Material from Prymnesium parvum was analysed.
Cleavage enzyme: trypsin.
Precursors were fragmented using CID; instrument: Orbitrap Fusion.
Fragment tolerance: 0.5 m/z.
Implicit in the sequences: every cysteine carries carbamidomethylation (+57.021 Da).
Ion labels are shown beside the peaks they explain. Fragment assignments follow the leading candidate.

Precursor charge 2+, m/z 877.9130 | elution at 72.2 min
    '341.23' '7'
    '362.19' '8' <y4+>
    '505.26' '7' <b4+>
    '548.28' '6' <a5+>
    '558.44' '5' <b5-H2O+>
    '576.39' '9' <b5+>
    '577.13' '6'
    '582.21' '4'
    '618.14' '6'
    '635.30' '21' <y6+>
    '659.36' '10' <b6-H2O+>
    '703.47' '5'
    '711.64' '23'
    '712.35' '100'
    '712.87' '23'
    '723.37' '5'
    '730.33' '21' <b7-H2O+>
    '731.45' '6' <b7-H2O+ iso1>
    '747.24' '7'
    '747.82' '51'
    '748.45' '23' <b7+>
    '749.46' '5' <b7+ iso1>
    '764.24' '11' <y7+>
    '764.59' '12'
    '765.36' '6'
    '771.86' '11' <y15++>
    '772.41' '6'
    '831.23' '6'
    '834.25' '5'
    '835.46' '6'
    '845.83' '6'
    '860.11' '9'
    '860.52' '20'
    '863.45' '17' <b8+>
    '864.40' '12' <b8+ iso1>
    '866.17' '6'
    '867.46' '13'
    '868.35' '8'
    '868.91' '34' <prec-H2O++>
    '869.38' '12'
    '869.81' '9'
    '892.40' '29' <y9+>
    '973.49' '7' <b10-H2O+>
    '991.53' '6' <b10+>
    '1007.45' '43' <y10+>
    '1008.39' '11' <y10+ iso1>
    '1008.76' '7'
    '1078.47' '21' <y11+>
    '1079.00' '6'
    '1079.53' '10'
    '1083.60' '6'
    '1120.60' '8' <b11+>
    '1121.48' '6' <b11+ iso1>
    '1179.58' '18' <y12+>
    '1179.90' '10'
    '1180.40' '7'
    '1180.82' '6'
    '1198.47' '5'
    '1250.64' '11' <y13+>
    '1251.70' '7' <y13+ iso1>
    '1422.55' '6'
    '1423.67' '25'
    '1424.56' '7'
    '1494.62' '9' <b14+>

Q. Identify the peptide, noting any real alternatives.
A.
- LVYEATADGAECLTGGK | firm, 99%

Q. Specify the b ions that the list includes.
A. b4, b5, b7, b8, b10, b11 and b14.

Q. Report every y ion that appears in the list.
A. y4, y6, y7, y9, y10, y11, y12, y13 and y15.

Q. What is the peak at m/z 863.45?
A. The annotation at m/z 863.45 is b8+, which stands for the first 8 residues (LVYEATAD), charge 1+.